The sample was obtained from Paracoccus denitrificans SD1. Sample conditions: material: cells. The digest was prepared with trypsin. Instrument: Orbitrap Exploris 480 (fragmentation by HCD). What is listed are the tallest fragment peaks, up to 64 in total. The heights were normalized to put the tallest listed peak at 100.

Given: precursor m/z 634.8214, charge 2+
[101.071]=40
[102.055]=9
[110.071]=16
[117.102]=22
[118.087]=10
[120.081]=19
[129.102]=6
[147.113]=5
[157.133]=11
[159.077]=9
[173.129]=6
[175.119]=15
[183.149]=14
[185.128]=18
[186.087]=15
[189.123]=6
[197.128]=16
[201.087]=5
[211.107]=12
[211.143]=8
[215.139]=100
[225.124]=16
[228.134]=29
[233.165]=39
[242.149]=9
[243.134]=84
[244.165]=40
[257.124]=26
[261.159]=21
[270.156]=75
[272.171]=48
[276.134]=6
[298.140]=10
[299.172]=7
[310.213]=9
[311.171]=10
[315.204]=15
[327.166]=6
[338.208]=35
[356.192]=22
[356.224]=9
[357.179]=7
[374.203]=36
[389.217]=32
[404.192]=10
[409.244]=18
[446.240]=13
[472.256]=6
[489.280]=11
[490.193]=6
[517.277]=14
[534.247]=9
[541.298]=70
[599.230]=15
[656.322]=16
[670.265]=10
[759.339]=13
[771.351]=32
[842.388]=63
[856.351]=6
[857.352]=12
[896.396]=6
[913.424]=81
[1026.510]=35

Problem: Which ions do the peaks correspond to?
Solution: 147.113 -> y1 +K, 244.165 -> y2 +P, 315.204 -> y3 +A, 541.298 -> y5 +PE, 656.322 -> y6 +D, 771.351 -> y7 +D, 842.388 -> y8 +A, 913.424 -> y9 +A, 1026.510 -> y10 +L, 243.134 -> b2 +EL, 129.102 -> y1-H2O, 896.396 -> y9-NH3, 225.124 -> b2-H2O, 338.208 -> b3-H2O, 409.244 -> b4-H2O, 102.055 -> a1, 215.139 -> a2, 157.133 -> int. LA-CO, 185.128 -> int. LA, 201.087 -> int. EA, 298.140 -> int. PEA

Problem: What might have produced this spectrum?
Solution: ELLAADDPEAPK
P(correct): 99%

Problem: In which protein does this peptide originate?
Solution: 5-aminolevulinate synthase (hemA, P43089), residues 169 to 180.